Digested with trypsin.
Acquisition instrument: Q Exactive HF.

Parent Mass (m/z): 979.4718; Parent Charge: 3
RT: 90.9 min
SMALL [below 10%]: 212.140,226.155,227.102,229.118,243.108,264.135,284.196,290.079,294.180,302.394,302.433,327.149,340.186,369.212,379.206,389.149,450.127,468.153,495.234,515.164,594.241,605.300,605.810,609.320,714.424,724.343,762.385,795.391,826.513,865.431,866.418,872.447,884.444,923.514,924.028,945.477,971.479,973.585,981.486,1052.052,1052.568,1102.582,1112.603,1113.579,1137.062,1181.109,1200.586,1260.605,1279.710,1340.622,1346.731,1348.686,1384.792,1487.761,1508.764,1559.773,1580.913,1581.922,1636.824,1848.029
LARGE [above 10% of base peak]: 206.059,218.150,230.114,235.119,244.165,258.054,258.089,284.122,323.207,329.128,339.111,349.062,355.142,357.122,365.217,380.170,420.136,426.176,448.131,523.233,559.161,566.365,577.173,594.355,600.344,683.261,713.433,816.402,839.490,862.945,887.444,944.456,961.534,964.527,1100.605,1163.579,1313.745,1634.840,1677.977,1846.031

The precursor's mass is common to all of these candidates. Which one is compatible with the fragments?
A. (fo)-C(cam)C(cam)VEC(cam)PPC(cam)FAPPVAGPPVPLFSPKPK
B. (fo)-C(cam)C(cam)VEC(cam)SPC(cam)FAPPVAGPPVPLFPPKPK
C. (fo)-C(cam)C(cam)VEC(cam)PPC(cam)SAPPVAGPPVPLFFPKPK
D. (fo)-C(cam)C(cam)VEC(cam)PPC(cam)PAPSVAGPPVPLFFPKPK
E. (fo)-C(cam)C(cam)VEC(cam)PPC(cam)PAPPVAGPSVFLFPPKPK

E. The matched b and y ions number 6 for A, 8 for B, 7 for C, 10 for D and 14 for E.

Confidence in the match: 0.90
Marked peaks:
244.165 → y2
566.365 → y5
713.433 → y6
826.513 → y7
973.585 → y8
1313.745 → y12
1384.792 → y13
1580.913 → y15
1677.977 → y16
839.490 → y16++
1100.605 → y21++
349.062 → b2
448.131 → b3
577.173 → b4
226.155 → y2-H2O
559.161 → b4-H2O
420.136 → a3
294.180 → internal PPV
323.207 → internal PPK
329.128 → internal C(cam)PA
355.142 → internal C(cam)PP
365.217 → internal APPV
389.149 → internal C(cam)VE
523.233 → internal PPC(cam)PA
1581.922 → y15 isotope